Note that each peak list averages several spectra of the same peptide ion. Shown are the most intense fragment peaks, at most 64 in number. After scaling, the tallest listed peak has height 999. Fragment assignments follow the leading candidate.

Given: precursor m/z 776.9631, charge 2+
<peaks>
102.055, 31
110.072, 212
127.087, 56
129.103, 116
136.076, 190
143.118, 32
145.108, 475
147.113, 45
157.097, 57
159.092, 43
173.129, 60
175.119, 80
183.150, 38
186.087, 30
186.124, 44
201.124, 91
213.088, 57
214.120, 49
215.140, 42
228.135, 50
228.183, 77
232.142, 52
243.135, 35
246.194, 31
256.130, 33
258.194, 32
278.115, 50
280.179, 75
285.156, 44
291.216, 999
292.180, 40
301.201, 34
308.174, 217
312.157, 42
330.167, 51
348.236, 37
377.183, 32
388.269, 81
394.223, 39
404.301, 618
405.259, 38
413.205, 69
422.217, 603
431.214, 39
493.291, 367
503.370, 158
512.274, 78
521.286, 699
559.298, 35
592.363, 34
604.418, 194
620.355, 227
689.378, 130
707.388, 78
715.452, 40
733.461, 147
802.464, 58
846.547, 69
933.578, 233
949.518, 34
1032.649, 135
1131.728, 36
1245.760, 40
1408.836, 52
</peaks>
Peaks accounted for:
  291.216 y1
  521.286 b3
  404.301 y2
  422.217 b2
  145.108 intact tag
  493.291 a3
  933.578 y7
  620.355 b4
  308.174 b1
  604.418 y4
  136.076 immonium Y
  503.370 y3
  733.461 y5
  1032.649 y8
  689.378 b5-H2O
  201.124 internal-SI
  707.388 b5
  280.179 a1
  846.547 y6
  173.129 internal-SI-CO
  802.464 b6-H2O
  330.167 internal-SIE
  214.120 internal-NV
  186.124 internal-NV-CO
  312.157 internal-SIE-H2O
  215.140 internal-IE-CO
  1245.760 y10
  715.452 y5-H2O
  394.223 a2
  431.214 internal-SIET
  243.135 internal-IE
  949.518 b7
  592.363 a4
  102.055 immonium E
Interpretation: (itraq4)-YNVVSIETVLK(itraq4)
Posterior probability: 99%
Other contenders: nothing close
Theoretical neutral mass: 1551.9116 Da
Intensity explained: 79%
Taxon: Plasmodium falciparum

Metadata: organism=Plasmodium falciparum. Fragmentation used: HCD.